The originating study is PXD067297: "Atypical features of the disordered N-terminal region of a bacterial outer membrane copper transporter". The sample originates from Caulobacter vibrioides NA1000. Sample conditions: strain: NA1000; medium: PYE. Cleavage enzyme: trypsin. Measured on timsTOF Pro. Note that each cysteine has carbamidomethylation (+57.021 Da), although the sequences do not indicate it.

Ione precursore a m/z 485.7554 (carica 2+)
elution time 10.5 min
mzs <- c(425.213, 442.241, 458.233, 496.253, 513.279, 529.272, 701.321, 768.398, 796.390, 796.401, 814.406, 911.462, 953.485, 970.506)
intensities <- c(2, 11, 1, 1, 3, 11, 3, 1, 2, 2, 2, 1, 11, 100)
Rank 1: RLGDAPGER (confidence 99%)
Mods: none; Theoretical neutral mass: 969.4992 Da; Precursor error: -3.0 ppm; Intensity explained: 90%; Bonds covered: 5 of 8; From protein: Serine palmitoyltransferase (spt, A0A0H3C7E9); Measured neutral mass: 969.496 Da; Residues whose order the peaks leave open: G3-D4, P6-E8
What each peak is: 970.506 = prec, 442.241 = b4, 529.272 = y5, 513.279 = b5, 701.321 = y7, 425.213 = b4-NH3, 796.390 = b8, 814.406 = y8, 458.233 = y4, 496.253 = b5-NH3, 768.398 = a8